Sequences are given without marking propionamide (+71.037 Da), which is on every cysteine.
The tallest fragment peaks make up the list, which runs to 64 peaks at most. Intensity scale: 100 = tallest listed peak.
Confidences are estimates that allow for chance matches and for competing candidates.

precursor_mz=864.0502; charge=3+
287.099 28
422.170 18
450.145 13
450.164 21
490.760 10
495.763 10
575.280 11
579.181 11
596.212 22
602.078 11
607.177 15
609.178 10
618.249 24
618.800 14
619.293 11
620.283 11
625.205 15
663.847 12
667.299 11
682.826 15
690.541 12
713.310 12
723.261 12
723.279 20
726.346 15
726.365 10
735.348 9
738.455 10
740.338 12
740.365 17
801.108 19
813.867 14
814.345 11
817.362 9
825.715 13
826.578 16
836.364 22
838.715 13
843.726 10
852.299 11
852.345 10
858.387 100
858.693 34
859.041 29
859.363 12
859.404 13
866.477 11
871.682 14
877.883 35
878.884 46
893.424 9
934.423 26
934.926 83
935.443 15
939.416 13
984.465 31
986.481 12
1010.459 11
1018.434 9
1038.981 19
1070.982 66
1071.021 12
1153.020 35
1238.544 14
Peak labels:
m/z 858.387: y7
m/z 986.481: y8 +K
m/z 575.280: y9++ +Y
m/z 618.800: y10++ +S
m/z 682.826: y11++ +Q
m/z 740.338: y12++ +D
m/z 813.867: y13++ +M(ox)
m/z 877.883: y14++ +Q
m/z 934.423: y15++ +L
m/z 1070.982: y17++ +CV
m/z 287.099: b3 +N(deam)GN
m/z 450.164: b4 +Y
m/z 723.279: b6 +CV
m/z 836.364: b7 +L
m/z 1038.981: y17-CH4SO++
m/z 607.177: b5-NH3
m/z 422.170: a4
ID: N(deam)GNYCVLQM(ox)DQSYKPDENEVR
Est. probability: 70%
Alternative assignments: NGN(deam)YCVLQM(ox)DQSYKPDENEVR [25%]
Positional isomers that this scan does not fully resolve.
Protein match: Bifunctional purine biosynthesis protein ATIC (ATIC, P31939) | Organism: Homo sapiens

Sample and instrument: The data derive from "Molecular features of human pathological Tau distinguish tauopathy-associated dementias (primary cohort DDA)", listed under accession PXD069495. The analysed material came from Homo sapiens. Enzyme: trypsin. Which instrument? timsTOF Pro.